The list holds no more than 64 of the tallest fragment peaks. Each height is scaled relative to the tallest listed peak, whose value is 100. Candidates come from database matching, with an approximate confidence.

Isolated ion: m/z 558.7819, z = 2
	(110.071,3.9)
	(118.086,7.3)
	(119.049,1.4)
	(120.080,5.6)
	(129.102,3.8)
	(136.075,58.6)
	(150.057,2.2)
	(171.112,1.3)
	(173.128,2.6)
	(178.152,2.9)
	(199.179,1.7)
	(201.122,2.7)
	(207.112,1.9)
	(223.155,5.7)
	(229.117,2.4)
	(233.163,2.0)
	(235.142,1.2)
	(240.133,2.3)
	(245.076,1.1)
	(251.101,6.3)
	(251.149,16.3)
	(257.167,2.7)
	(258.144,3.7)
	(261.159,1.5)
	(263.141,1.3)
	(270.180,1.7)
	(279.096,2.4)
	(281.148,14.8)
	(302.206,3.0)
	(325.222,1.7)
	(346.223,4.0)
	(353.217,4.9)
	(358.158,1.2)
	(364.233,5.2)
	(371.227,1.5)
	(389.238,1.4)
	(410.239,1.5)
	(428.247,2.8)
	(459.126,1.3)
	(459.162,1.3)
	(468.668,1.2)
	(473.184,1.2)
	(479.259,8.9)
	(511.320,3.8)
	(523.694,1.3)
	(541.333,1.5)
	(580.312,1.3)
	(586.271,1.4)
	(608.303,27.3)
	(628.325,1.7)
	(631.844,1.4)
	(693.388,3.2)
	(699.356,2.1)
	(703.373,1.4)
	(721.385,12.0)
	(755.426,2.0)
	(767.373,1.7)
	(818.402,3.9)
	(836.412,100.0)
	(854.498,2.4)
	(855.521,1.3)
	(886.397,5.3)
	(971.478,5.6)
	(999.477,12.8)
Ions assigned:
  118.086 y1
  281.148 y2
  251.149 b2
  364.233 b3
  479.259 b4
  240.133 b4(2+)
  608.303 b5
  721.385 b6
  836.412 b7
  999.477 b8
  263.141 y2-H2O
  346.223 b3-H2O
  703.373 b6-H2O
  818.402 b7-H2O
  223.155 a2
  693.388 a6
  971.478 a8
  201.122 int(ID-CO)
  229.117 int(ID)
  245.076 int(DE)
  251.101 int(DY-CO)
  279.096 int(DY)
  358.158 int(IDE)
  473.184 int(DELD)
  110.071 immonium H
  136.075 immonium Y
Candidates, best first:
1) HLIDELDYV	99%
PTMs: none
Chemical formula: C51H77N11O17
Calculated mass: 1115.5499 Da
Share of listed intensity explained: 79%
Bonds covered: 7 of 8
Source protein: Ubiquitin carboxyl-terminal hydrolase 4 (USP4, Q13107)
Residues: 86-94
Order not shown by the fragments: H1-L2

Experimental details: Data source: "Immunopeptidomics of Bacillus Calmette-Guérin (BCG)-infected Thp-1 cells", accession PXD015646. Sample conditions: organism: Homo sapiens infected with Mycobacterium bovis BCG; strain: THP-1; material: macrophage-like cells (PMA-differentiated); treatment: infection with BCG-GFP; extract: HLA class I-bound peptides (W6/32 immunoprecipitation); fraction: pooled odd HPLC fractions. Sample preparation did not include digestion with a protease. The spectra were recorded on Orbitrap Fusion Lumos.